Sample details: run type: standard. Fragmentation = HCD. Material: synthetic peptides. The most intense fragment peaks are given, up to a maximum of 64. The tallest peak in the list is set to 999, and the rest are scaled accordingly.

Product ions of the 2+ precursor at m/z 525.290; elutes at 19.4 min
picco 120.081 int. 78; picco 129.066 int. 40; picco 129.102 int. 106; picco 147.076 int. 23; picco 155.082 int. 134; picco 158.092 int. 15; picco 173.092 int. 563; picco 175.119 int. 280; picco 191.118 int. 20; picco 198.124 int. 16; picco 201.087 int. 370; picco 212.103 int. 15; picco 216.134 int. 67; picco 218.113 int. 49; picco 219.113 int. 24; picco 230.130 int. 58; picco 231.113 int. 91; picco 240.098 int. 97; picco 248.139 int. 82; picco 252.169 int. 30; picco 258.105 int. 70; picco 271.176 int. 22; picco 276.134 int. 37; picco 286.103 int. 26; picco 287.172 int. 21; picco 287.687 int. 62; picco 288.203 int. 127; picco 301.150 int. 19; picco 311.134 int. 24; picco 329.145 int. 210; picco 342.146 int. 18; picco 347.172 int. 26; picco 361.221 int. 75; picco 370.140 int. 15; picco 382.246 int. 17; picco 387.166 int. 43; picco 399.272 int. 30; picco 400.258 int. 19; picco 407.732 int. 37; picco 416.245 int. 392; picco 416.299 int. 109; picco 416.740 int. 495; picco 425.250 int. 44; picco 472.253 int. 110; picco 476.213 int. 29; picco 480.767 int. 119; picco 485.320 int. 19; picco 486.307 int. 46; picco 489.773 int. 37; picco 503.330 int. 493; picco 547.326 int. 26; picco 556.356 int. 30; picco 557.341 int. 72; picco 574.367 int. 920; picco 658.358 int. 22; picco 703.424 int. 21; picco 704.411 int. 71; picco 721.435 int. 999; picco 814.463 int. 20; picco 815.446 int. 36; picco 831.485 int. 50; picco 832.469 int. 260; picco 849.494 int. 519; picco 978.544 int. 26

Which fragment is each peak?
m/z 175.119: y1
m/z 288.203: y2
m/z 416.299: y3
m/z 503.330: y4
m/z 252.169: y4^2+
m/z 574.367: y5
m/z 287.687: y5^2+
m/z 721.435: y6
m/z 361.221: y6^2+
m/z 849.494: y7
m/z 425.250: y7^2+
m/z 978.544: y8
m/z 489.773: y8^2+
m/z 201.087: b2
m/z 329.145: b3
m/z 476.213: b4
m/z 158.092: y1-NH3
m/z 271.176: y2-NH3
m/z 399.272: y3-NH3
m/z 485.320: y4-H2O
m/z 486.307: y4-NH3
m/z 556.356: y5-H2O
m/z 557.341: y5-NH3
m/z 703.424: y6-H2O
m/z 704.411: y6-NH3
m/z 831.485: y7-H2O
m/z 832.469: y7-NH3
m/z 416.245: y7-H2O^2+
m/z 416.740: y7-NH3^2+
m/z 480.767: y8-H2O^2+
m/z 311.134: b3-H2O
m/z 173.092: a2
m/z 301.150: a3
m/z 191.118: internal FA-CO
m/z 198.124: internal SK-H2O
m/z 216.134: internal SK
m/z 219.113: internal FA
m/z 248.139: internal QF-CO
m/z 276.134: internal QF
m/z 287.172: internal ASK
m/z 347.172: internal QFA
m/z 400.258: internal ASKI
m/z 120.081: imm. F

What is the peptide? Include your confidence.
AEQFASKIR
Match probability: 99%

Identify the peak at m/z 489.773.
m/z 489.773, ion y8^2+, the last 8 residues (EQFASKIR), charge 2+.

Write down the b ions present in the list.
b2, b3 and b4.